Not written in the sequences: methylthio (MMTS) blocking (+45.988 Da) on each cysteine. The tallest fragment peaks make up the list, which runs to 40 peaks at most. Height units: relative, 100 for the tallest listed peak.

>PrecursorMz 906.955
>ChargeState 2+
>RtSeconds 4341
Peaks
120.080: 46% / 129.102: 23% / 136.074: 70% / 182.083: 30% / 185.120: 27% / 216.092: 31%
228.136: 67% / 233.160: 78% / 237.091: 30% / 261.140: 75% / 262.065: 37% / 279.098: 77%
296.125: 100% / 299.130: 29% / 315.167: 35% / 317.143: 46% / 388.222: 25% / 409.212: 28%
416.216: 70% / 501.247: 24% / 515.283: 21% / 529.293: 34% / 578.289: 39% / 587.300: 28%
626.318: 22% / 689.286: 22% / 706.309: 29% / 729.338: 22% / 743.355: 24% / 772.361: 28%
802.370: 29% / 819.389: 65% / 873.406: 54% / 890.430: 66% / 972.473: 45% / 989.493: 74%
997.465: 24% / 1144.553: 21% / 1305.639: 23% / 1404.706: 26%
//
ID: FLEDSNLAVTTNVLNY
Conf.: 99%
PTMs: none; Calculated mass: 1811.8941 Da; Intensity explained: 58%; Cleavages seen: 8 of 15; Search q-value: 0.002; Protein match: Glucan 1,3-beta-glucosidase I/II (EXG1, P23776); Residues: 195-210; Organism: Saccharomyces cerevisiae; Specificity: one end was not made by the enzyme
Interpreted peaks:
| m/z | ion |
|---|---|
| 120.08 | Imm-F |
| 136.07 | Imm-Y |
| 182.08 | y1+ |
| 228.14 | int(NL) |
| 279.10 | y2-NH3+ |
| 296.13 | y2+ |
| 315.17 | int(SNL) |
| 409.21 | y3+ |
| 416.22 | int(VTTN) |
| 689.29 | b6-NH3+ |
| 706.31 | b6+ |
| 802.37 | b7-NH3+ |
| 819.39 | b7+ |
| 873.41 | b8-NH3+ |
| 890.43 | b8+ |
| 972.47 | b9-NH3+ |
| 989.49 | b9+ |
| 1305.64 | b12+ |
| 1404.71 | b13+ |

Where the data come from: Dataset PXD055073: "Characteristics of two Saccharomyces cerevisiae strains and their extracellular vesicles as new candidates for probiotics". organism=Saccharomyces cerevisiae. The study compares the probiotic properties of two Saccharomyces cerevisiae strains with a commercial probiotic yeast (S. boulardii) and characterises their extracellular vesicles. The vesicles were isolated by multistep filtration and their protein cargo was profiled by LC-MS/MS to find extracellular vesicle marker proteins. Sample details: material: extracellular vesicles. Enzymatic digestion was performed using trypsin. The peptides were measured on Q Exactive.